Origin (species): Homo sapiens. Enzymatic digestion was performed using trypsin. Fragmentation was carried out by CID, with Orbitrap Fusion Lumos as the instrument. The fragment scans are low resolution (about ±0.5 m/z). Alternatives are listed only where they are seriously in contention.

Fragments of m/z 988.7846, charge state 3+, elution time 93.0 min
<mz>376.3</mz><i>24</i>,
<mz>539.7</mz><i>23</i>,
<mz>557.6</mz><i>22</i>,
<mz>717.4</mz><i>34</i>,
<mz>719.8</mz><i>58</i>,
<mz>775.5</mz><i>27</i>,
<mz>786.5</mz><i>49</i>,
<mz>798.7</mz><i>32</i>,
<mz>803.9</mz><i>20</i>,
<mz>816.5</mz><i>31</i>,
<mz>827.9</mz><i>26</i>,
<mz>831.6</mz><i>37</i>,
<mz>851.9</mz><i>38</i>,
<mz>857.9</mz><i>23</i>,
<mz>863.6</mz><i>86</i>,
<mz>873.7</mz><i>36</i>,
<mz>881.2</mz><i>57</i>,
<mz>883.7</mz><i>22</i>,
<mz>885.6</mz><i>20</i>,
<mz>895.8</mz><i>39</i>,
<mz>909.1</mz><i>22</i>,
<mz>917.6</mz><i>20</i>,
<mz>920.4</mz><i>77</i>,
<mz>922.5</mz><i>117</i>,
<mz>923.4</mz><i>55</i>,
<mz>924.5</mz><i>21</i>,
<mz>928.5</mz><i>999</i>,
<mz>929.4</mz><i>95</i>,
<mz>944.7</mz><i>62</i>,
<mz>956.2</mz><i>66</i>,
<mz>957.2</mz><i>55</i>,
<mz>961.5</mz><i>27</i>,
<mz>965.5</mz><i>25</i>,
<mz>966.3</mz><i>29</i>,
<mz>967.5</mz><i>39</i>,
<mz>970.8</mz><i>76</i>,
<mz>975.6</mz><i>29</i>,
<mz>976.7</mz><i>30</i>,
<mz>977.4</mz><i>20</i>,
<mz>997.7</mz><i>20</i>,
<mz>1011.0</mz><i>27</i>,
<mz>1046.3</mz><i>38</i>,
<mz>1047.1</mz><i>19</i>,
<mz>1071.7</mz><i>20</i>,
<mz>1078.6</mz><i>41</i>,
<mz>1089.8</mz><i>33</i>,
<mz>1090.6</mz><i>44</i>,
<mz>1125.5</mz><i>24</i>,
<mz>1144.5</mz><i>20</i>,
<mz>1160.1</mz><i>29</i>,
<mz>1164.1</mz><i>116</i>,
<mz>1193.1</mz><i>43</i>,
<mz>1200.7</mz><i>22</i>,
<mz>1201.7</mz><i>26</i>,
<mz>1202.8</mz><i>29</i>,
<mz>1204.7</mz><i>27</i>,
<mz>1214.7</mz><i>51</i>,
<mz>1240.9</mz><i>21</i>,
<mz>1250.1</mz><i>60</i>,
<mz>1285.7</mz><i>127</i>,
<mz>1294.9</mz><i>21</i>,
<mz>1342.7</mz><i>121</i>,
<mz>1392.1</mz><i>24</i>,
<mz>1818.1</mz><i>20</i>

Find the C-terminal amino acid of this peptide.
Y, tyrosine.

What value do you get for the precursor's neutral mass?
Applying (m/z − 1.00728) × 3 yields 2963.332 Da.

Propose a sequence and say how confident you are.
[TMT6plex]-EAEHGPEVSSGEGTENQPDFTAANVY (0.99)

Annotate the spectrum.
539.7 (b8 2+), 863.6 (b15 2+), 920.4 (b16 2+), 928.5 (b25 3+), 961.5 (b7-H2O), 997.7 (y9), 1078.6 (b8), 1090.6 (b19 2+), 1125.5 (y10), 1164.1 (b20 2+), 1214.7 (b21 2+), 1250.1 (b22 2+), 1285.7 (b23 2+), 1342.7 (b24 2+), 1392.1 (b25 2+)

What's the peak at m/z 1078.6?
The ion b8 gives the peak at m/z 1078.6; it corresponds to the first 8 residues (EAEHGPEV), charge 1+.

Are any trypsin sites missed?
None.

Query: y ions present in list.
y9 and y10.

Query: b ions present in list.
b8, b15, b16, b19, b20, b21, b22, b23, b24 and b25.